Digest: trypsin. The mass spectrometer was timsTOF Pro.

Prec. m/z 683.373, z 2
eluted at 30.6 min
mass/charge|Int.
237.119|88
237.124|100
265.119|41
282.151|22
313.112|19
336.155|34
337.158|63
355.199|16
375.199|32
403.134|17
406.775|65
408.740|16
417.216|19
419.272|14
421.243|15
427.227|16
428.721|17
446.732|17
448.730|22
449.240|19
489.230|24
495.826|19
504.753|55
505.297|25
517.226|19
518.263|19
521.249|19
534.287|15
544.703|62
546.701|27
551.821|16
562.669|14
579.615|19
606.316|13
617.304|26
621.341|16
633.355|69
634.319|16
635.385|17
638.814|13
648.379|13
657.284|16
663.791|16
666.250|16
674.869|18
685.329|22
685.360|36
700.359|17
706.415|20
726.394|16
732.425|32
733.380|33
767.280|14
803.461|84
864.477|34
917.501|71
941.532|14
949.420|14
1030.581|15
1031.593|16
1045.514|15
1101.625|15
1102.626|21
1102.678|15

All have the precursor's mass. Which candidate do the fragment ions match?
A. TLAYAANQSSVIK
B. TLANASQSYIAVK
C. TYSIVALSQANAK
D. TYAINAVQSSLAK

D, peptide TYAINAVQSSLAK. Series b and y, matched ions: 2 for A, 0 for B, 2 for C and 12 for D.

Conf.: 99%
Peak labels: y5 505.297 | y6 633.355 | y7 732.425 | y8 803.461 | y9 917.501 | y10 1030.581 | y11 1101.625 | b2 265.119 | b3 336.155 | b4 449.240 | b6 634.319 | b7 733.380 | a2 237.124 | a4 421.243 | y10 M+1 1031.593